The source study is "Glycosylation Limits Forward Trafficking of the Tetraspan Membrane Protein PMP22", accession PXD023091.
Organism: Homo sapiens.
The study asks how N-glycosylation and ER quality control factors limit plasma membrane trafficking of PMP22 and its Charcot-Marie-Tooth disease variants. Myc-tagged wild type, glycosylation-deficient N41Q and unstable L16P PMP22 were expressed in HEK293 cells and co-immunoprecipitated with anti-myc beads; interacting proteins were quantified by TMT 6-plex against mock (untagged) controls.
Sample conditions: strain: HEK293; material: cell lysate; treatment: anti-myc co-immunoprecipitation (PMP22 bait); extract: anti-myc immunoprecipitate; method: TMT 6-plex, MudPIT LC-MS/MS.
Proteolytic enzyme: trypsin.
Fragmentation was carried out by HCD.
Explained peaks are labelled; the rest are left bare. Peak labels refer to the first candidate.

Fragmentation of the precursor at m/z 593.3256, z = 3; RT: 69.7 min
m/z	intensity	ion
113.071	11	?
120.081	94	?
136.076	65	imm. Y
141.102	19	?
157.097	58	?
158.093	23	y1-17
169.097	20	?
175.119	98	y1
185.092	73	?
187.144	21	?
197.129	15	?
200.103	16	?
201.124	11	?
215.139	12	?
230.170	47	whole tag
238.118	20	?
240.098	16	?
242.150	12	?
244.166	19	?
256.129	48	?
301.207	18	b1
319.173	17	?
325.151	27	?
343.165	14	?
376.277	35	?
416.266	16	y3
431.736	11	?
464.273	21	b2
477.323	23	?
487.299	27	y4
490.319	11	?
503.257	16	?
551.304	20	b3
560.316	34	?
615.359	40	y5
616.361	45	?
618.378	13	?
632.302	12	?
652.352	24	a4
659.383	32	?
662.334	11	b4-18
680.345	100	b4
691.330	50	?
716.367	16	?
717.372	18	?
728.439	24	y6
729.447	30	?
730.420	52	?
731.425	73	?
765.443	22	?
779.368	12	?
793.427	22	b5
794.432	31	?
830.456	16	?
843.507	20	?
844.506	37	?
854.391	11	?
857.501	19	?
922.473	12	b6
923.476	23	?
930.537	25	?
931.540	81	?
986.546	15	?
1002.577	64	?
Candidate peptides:
1. (+229.16)-AYSEIEQLQAQIR - very high, 99%
Calculated mass: 1776.9573 Da
Precursor error: -1.3 ppm
Bonds covered: 11 of 12
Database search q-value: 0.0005
Protein's organism: Homo sapiens
Precursor neutral mass: 1776.955 Da
Order not shown by the fragments: Q11-I12